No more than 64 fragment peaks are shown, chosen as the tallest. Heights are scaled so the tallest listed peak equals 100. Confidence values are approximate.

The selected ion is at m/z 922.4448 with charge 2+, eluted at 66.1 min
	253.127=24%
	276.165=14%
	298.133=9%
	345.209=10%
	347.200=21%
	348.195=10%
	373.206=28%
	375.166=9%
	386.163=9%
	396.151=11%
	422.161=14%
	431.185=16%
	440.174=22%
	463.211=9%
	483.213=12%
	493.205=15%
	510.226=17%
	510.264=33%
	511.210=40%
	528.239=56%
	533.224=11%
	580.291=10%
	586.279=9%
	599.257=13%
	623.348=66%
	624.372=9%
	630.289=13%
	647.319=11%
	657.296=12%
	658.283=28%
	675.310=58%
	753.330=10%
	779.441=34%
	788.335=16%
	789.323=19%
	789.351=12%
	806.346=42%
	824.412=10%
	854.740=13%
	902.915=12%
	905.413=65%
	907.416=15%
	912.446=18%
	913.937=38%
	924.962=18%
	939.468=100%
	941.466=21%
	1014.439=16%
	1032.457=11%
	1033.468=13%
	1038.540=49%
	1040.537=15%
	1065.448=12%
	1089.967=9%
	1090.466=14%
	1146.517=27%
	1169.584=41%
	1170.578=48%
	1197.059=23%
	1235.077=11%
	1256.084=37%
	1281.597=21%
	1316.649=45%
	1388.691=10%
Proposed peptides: {"PSASNAFMVC[Carbamidomethyl]GVLYATR": 0.99}
Precursor mass error: -0.3 ppm
Cleavages seen: 9 of 16
Neutral mass: 1842.875 Da
Order taken from the database: P1-A6, G11-V12, T16-R17
Peak identities: 276.17 -> y2, 347.20 -> y3, 440.17 -> b5-NH3, 510.23 -> b6-H2O, 510.26 -> y4, 511.21 -> b6-NH3, 528.24 -> b6, 623.35 -> y5, 657.30 -> b7-H2O, 658.28 -> b7-NH3, 675.31 -> b7, 779.44 -> y7, 788.34 -> b8-H2O, 789.32 -> b8-NH3, 806.35 -> b8, 905.41 -> b9, 913.94 -> precursor-NH3 2+, 939.47 -> y8, 1038.54 -> y9, 1065.45 -> b10, 1169.58 -> y10, 1170.58 -> y10 M+1, 1316.65 -> y11

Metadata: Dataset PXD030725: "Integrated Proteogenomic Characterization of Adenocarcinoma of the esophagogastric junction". Organism(s): Homo sapiens. The proteins underwent trypsin digestion. Instrument for these spectra: autoflex.